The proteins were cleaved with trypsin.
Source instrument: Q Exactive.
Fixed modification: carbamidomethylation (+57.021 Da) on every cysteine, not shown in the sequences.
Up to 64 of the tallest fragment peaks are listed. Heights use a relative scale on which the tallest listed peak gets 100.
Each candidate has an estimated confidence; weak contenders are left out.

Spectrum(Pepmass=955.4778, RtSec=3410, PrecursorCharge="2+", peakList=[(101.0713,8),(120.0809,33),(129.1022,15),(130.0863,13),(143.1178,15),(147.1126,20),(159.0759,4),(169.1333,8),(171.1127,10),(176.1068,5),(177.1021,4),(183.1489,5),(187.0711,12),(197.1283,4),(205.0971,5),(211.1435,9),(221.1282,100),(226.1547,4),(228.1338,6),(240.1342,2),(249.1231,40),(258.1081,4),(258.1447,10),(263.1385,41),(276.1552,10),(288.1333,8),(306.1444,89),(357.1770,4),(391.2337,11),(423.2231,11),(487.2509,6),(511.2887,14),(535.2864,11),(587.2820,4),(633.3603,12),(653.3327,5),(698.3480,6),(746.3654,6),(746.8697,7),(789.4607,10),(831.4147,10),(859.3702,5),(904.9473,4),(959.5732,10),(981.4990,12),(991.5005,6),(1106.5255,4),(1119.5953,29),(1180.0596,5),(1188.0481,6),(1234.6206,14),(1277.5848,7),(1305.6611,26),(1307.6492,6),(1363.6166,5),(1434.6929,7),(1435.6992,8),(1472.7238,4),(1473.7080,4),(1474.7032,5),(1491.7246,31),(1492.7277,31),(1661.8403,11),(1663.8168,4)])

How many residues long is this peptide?
Its length is 17 residues.

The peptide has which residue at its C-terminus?
K, lysine.

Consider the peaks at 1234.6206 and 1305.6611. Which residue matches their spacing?
gap=71.0405; residue=alanine (A); residue mass=71.0371

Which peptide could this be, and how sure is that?
  TFGLGEADCGLRPLFEK: 99%

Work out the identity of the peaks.
221.1282 is a2, 306.1444 is b3, 249.1231 is b2, 120.0809 is imm(F), 1492.7277 is y13 M+1, 1491.7246 is y13, 1119.5953 is y9, 1305.6611 is y11, 147.1126 is y1, 129.1022 is y1-18, 143.1178 is internal GL-28, 1234.6206 is y10, 130.0863 is y1-17, 633.3603 is y5, 187.0711 is internal GE, 1661.8403 is y15, 423.2231 is y3, 171.1127 is internal GL, 258.1447 is y2-18, 831.4147 is y15^2+, 789.4607 is y6, 276.1552 is y2, 959.5732 is y8, 211.1435 is internal PL, 288.1333 is b3-18, 1435.6992 is y12 M+1, 746.8697 is y13^2+ M+1, 1434.6929 is y12, 1277.5848 is b12, 746.3654 is y13^2+, 228.1338 is internal GLG, 487.2509 is internal PLFE, 205.0971 is internal FG, 1474.7032 is y13-17, 653.3327 is y11^2+, 183.1489 is internal PL-28, 177.1021 is internal FG-28, 357.1770 is internal GLGE, 258.1081 is internal GEA, 1473.7080 is y13-18, 159.0759 is internal GE-28, 587.2820 is b6-18, 904.9473 is y16^2+

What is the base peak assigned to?
At m/z 221.1282: a2, corresponding to the first 2 residues (TF), charge 1+, minus CO.

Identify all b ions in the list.
b2, b3 and b12.

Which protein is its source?
Prothrombin (F2, P19221), residues 325 to 341.